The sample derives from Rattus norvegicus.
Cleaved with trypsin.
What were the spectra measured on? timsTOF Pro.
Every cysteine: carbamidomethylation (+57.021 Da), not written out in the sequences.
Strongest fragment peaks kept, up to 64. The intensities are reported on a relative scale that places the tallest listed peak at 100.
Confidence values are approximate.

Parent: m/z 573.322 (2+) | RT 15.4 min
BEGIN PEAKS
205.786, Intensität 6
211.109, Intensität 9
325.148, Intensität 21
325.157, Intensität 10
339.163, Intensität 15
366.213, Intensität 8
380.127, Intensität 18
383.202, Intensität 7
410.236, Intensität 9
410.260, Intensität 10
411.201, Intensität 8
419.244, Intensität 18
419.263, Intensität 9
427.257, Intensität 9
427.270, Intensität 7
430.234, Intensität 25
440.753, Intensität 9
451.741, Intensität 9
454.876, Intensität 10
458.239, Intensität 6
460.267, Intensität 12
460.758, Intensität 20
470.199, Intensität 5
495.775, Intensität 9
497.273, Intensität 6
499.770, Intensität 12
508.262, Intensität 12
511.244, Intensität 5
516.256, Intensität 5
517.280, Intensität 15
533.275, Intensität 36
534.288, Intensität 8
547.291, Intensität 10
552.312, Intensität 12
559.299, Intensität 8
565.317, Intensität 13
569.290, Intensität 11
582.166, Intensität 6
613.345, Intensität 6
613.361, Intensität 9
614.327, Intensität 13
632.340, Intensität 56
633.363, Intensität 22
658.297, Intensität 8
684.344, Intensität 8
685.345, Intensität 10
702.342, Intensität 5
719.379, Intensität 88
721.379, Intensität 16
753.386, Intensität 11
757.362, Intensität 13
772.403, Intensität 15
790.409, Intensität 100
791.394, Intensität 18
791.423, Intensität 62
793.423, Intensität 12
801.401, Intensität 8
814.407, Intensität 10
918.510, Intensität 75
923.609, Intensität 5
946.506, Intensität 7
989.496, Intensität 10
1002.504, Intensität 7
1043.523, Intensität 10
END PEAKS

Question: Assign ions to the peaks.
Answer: 419.244 is y3 +MLR; 533.275 is y4 +N; 632.340 is y5 +V; 719.379 is y6 +S; 790.409 is y7 +A; 918.510 is y8 +K; 427.270 is b4; 613.361 is b6 +SV; 516.256 is y4-NH3; 702.342 is y6-NH3; 772.403 is y7-H2O; 508.262 is y9-NH3++; 211.109 is b2-NH3; 410.236 is b4-NH3; 497.273 is b5-NH3; 458.239 is int(VNML)

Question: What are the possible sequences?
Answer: LNKASVNMLR (confidence 0.99)